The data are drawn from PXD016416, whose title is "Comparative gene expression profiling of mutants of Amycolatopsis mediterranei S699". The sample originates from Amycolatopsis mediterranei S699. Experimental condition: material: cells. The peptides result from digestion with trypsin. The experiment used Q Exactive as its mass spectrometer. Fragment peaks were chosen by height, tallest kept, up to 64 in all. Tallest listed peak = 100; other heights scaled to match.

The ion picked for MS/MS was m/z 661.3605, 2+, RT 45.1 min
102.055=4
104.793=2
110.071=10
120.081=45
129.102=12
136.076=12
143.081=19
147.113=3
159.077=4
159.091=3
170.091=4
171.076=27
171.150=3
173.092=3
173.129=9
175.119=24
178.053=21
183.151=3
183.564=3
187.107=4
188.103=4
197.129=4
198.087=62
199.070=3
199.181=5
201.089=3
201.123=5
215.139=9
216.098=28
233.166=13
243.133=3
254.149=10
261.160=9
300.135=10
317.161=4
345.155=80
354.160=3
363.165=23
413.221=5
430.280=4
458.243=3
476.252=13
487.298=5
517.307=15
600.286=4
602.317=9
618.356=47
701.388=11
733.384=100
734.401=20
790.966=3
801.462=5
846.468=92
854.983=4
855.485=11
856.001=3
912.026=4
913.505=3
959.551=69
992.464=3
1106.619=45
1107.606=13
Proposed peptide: [+57.0215]-GTFLIDTSGVVR
Match probability: 0.65
Observed mass: 1320.706 Da
Fragment matches:
102.055=4 [?]
104.793=2 [?]
110.071=10 [?]
120.081=45 [imm F]
129.102=12 [?]
136.076=12 [?]
143.081=19 [?]
147.113=3 [?]
159.077=4 [?]
159.091=3 [?]
170.091=4 [?]
171.076=27 [?]
171.150=3 [?]
173.092=3 [?]
173.129=9 [?]
175.119=24 [y1]
178.053=21 [?]
183.151=3 [?]
183.564=3 [?]
187.107=4 [?]
188.103=4 [a2]
197.129=4 [?]
198.087=62 [b2-H2O]
199.070=3 [?]
199.181=5 [?]
201.089=3 [?]
201.123=5 [?]
215.139=9 [?]
216.098=28 [b2]
233.166=13 [int. FL-CO]
243.133=3 [?]
254.149=10 [?]
261.160=9 [int. FL]
300.135=10 [?]
317.161=4 [?]
345.155=80 [b3-H2O]
354.160=3 [?]
363.165=23 [b3]
413.221=5 [?]
430.280=4 [y4]
458.243=3 [b4-H2O]
476.252=13 [b4]
487.298=5 [?]
517.307=15 [y5]
600.286=4 [?]
602.317=9 [?]
618.356=47 [y6]
701.388=11 [?]
733.384=100 [y7]
734.401=20 [?]
790.966=3 [?]
801.462=5 [?]
846.468=92 [y8]
854.983=4 [?]
855.485=11 [?]
856.001=3 [?]
912.026=4 [?]
913.505=3 [?]
959.551=69 [y9]
992.464=3 [?]
1106.619=45 [y10]
1107.606=13 [?]